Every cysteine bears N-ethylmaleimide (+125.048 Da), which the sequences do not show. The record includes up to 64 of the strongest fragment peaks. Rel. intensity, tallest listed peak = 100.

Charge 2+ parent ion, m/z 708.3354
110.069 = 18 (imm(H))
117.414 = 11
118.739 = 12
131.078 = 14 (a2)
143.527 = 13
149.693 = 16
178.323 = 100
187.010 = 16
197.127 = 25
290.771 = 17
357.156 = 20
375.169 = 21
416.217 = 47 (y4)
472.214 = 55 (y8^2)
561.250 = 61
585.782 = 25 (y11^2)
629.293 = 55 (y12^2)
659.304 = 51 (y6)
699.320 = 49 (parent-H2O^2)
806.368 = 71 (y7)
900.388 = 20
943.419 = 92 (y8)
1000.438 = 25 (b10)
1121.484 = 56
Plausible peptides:
- SASGGIHFNEPSGR [0.90]
Theoretical neutral mass: 1414.6589 Da; Mass error: -1.9 ppm; Bond coverage: 6 of 13

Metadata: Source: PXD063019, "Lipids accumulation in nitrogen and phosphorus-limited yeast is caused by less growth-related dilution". Organisms in this study: Yarrowia lipolytica and Rhodotorula toruloides. Sample conditions: strain: IFO0880; material: cells; method: label-free data-dependent acquisition, Orbitrap Fusion Lumos. The peptides result from digestion with trypsin. The method of fragmentation was HCD.